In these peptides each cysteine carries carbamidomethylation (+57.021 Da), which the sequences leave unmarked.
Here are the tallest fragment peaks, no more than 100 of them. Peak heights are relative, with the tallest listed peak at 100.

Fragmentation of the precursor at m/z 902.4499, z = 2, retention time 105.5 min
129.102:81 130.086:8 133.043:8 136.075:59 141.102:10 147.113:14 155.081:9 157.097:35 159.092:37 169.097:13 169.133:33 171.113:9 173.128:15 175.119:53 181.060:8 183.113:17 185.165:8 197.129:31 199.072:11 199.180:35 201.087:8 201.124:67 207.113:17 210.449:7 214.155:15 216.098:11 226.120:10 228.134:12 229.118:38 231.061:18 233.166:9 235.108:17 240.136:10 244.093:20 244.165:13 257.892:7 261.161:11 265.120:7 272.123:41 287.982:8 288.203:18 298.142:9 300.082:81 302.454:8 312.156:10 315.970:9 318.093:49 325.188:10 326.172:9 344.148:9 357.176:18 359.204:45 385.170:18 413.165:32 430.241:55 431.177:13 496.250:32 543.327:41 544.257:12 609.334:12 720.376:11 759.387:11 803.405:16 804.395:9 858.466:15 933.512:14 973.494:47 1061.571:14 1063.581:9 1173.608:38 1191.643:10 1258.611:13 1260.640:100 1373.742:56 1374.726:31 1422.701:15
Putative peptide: DDSIISSLDVTDIAPSR (very high, 99%)
Modified residues: none | Elemental formula: C75H126N20O31 | Theoretical neutral mass: 1802.8898 Da | Intensity explained: 34% | Cleavages seen: 11 of 16 | Source protein: DNA repair protein XRCC4 (XRCC4, Q13426) | Residues: 254-270 | Taxon: Homo sapiens | Observed mass: 1802.885 Da | Order taken from the database: S7-L8, V10-D12, P15-S16
Ions assigned: [(175.12, "y1"), (359.20, "y3"), (430.24, "y4"), (543.33, "y5"), (858.47, "y8"), (973.49, "y9"), (1173.61, "y11"), (1260.64, "y12"), (231.06, "b2"), (318.09, "b3"), (431.18, "b4"), (544.26, "b5"), (300.08, "b3-H2O"), (413.17, "b4-H2O")]

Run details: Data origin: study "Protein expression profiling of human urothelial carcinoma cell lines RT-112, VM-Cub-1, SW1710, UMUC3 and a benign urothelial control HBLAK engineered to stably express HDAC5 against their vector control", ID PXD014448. The biological source of the sample is Homo sapiens. Sample details: strain: VM-CUB-1; material: cultured cells; genotype: HDAC5 overexpression (lentiviral); health: urothelial carcinoma; medium: DMEM GlutaMAX with 10% fetal calf serum. For digestion, trypsin was used. Instrument = Q Exactive; fragmentation = HCD.